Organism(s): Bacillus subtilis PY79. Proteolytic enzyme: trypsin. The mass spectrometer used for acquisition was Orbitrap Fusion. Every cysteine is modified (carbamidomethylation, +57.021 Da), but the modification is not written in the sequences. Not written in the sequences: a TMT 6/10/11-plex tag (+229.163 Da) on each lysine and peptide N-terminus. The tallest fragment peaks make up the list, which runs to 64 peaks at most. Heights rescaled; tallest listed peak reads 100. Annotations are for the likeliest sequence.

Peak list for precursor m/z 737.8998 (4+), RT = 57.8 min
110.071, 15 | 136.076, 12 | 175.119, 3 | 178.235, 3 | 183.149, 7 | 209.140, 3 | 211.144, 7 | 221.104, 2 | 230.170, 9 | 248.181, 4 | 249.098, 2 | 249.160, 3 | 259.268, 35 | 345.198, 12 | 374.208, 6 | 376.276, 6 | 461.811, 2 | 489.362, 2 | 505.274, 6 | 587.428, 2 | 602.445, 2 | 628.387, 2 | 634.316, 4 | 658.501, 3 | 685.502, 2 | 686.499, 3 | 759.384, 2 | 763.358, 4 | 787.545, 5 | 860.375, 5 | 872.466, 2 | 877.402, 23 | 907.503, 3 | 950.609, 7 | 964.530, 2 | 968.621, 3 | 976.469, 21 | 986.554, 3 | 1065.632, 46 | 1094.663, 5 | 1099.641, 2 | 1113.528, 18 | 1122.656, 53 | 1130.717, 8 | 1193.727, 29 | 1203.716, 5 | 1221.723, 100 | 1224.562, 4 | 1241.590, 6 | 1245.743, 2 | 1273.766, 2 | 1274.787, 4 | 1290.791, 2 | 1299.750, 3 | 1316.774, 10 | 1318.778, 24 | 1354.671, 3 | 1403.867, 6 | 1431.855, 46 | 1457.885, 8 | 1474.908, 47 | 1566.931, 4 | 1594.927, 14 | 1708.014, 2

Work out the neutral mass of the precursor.
Result 2947.570 Da; calc: (m/z − 1.00728) × 4.

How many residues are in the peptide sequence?
It contains 22 residues.

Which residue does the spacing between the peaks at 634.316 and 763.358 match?
For a gap of 129.042, the match is glutamate (E), with residue mass 129.043.

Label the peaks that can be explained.
175.119 = y1; 505.274 = y5; 634.316 = y6; 763.358 = y7; 877.402 = y8; 976.469 = y9; 1113.528 = y10; 1241.590 = y11; 1354.671 = y12; 587.428 = b1; 686.499 = b2; 787.545 = b3; 950.609 = b4; 1065.632 = b5; 1122.656 = b6; 1221.723 = b7; 1318.778 = b8; 1431.855 = b9; 1594.927 = b10; 1708.014 = b11; 860.375 = y8-NH3; 1224.562 = y11-NH3; 1203.716 = b7-H2O; 658.501 = a2; 1094.663 = a6; 1193.727 = a7; 1290.791 = a8; 1403.867 = a9; 1566.931 = a10; 183.149 = internal PI-CO; 211.144 = internal PI; 374.208 = internal PIY; 110.071 = Imm-H; 136.076 = Imm-Y; 230.170 = intact tag

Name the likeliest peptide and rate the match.
#1 KVTYN(+0.98)GVPIYIQHVNEETGTAR	firm

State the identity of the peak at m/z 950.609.
The ion observed at m/z 950.609 is b4. It represents the first 4 residues (KVTY), charge 1+.

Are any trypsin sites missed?
The peptide has 1, after K1.

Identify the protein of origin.
Small, acid-soluble spore protein H (sspH, O31552), residues 17 to 38.